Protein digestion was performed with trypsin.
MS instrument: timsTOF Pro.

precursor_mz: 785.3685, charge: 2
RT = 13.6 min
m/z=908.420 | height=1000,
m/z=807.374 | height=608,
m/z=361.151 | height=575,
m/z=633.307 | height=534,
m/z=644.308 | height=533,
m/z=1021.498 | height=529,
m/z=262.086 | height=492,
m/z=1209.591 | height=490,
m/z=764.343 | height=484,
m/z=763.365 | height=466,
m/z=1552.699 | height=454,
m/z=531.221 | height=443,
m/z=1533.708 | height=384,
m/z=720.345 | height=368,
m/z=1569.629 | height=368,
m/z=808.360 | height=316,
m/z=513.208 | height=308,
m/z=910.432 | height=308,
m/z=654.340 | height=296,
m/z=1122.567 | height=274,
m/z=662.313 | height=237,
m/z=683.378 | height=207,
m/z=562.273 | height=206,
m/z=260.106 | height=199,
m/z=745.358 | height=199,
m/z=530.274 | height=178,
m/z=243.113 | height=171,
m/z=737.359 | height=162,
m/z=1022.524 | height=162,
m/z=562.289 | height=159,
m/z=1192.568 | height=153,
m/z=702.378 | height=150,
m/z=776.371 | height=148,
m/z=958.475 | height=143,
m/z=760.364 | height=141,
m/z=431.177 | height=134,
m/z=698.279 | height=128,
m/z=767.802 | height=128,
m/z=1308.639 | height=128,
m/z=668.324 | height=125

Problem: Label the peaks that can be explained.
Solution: 562.27 (y4+), 633.31 (y5+), 720.35 (y6+), 807.37 (y7+), 908.42 (y8+), 1021.50 (y9+), 1122.57 (y10+), 1209.59 (y11+), 1308.64 (y12+), 262.09 (b2+), 361.15 (b3+), 662.31 (b6+), 763.37 (b7+), 1192.57 (y11-NH3+), 531.22 (b5-H2O+), 644.31 (b6-H2O+), 745.36 (b7-H2O+), 776.37 (precursor-H2O++), 260.11 (internal-C[Carbamidomethyl]V)

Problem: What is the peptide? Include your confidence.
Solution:
1. TC[Carbamidomethyl]VSTLTSSAC[Carbamidomethyl]LNR	0.99

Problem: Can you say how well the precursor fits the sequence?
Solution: Against the calculated m/z of 785.3716, the error is -4.0 ppm.

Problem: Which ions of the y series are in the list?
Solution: y4, y5, y6, y7, y8, y9, y10, y11 and y12.

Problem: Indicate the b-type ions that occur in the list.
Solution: b2, b3, b6 and b7.

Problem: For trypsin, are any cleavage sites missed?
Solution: No site was missed.